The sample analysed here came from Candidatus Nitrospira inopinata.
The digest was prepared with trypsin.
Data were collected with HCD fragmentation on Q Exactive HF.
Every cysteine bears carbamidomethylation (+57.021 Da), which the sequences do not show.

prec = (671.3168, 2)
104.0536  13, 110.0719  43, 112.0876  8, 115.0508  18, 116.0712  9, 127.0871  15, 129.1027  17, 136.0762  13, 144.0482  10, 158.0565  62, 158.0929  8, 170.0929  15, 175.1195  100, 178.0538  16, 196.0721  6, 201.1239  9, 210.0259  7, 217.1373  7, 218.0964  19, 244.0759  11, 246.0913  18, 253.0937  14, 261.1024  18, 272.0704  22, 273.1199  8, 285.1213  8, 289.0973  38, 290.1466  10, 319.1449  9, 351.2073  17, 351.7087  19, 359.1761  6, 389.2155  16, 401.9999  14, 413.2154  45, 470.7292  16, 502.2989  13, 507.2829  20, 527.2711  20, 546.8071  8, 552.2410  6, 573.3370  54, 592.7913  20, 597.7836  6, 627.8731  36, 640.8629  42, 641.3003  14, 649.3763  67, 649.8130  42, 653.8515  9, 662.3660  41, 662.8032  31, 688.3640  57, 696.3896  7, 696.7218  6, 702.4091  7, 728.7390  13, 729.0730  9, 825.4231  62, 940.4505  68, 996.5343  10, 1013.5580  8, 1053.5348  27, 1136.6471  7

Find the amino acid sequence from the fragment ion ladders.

For precursor m/z 671.3168 and charge 2+: neutral mass 1340.619 Da.

The y-ion series, read from the C-terminus, with a start of 19.018 (water plus a proton):
y1 175.1195: +156.1017 = R
y2 290.1466: +115.0271 = D
y3 389.2155: +99.0689 = V
y4 502.2989: +113.0834 = L/I
y5 573.3370: +71.0381 = A
y6 688.3640: +115.0270 = D
y7 825.4231: +137.0591 = H
y8 940.4505: +115.0274 = D
y9 1053.5348: +113.0843 = L/I
Mass difference, last y ion to MH+: 288.09 = a gap, perhaps C(+57.02) + Q

We read the b series from the N-terminus, starting from a proton (1.007):
b1 158.0565: +157.0492 = N with the terminal +43.01
b2 289.0973: +131.0408 = M

The assignment is [+43.0058]-NMLDHDAIVDR, and calculation gives its mass as 1340.614 Da. These steps cannot tell L from I.

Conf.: very likely, 90%
Marked peaks:
mz,ion
175.12,y1
290.15,y2
389.22,y3
502.30,y4
573.34,y5
688.36,y6
825.42,y7
413.22,y7 2+
940.45,y8
470.73,y8 2+
1053.53,y9
527.27,y9 2+
592.79,y10 2+
158.06,b1
289.10,b2
158.09,y1-NH3
273.12,y2-NH3
272.07,b2-NH3
261.10,a2
662.80,parent-NH3 2+
253.09,internal DH
104.05,immonium M
110.07,immonium H
112.09,immonium R-NH3